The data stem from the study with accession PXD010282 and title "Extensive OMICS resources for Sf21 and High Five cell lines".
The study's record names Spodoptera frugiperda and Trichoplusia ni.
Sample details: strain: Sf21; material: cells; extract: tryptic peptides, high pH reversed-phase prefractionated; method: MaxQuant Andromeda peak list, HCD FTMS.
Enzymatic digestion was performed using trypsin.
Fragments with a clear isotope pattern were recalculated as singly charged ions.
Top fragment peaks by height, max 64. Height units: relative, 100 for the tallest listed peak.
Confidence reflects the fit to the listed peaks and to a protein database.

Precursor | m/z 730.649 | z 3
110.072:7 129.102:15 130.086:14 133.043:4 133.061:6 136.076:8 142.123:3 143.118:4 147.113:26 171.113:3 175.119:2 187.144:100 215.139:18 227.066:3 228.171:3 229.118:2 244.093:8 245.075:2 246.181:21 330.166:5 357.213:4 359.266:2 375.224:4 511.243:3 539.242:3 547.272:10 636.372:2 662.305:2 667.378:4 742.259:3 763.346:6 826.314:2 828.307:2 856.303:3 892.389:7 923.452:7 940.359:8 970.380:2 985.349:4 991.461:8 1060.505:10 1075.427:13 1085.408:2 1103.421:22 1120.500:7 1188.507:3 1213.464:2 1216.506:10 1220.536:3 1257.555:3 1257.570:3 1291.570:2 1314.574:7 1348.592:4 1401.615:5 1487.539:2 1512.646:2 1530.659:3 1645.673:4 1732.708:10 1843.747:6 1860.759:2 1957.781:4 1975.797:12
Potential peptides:
- TLDQSDESGHEVETDGDEVK, 0.99
Molecular formula: C87H136N24O42
Calculated monoisotopic mass: 2188.9244 Da
Explained intensity: 69%
Backbone bonds with an ion: 17 of 19
Residues whose order the peaks leave open: T1-L2, G16-D17
Ions assigned: Imm-H 110.07, y1-H2O 129.10, y1-NH3 130.09, y1 147.11, a2 187.14, b2 215.14, internal DE-H2O 227.07, y2-H2O 228.17, internal LD 229.12, internal DQ 244.09, internal DE 245.08, y2 246.18, b3 330.17, y3-H2O 357.21, y3 375.22, y5 547.27, y6 662.31, y7 763.35, y8 892.39, y9 991.46, y10 1120.50, y11 1257.56, y12 1314.57, y13 1401.62, y14-H2O 1512.65, y14 1530.66, y15 1645.67, y16 1732.71, y17-NH3 1843.75, y17 1860.76, y18-H2O 1957.78, y18 1975.80